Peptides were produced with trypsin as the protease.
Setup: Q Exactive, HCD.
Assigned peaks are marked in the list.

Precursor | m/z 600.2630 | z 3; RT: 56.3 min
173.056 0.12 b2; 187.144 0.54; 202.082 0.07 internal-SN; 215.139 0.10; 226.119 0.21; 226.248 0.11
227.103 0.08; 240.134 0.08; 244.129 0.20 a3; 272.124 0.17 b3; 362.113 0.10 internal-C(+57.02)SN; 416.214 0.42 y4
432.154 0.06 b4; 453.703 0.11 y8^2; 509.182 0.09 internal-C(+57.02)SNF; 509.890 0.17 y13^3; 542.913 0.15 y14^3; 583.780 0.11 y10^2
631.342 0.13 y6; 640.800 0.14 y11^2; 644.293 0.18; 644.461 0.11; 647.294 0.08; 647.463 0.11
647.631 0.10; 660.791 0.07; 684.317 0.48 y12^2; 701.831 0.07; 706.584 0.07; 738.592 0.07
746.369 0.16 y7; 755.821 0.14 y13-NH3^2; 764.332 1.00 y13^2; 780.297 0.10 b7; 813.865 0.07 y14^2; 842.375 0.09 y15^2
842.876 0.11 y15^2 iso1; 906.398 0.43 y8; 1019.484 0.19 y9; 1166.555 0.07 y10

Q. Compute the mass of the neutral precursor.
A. First m/z − 1.00728, then × 3: 1797.767 Da.

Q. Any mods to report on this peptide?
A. Yes; deamidation on N1, carbamidomethylation on C4 and carbamidomethylation on C9.

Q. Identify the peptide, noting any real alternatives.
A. N(+0.98)GVC(+57.02)SNFLC(+57.02)DSKPGDK
Est. probability: 98%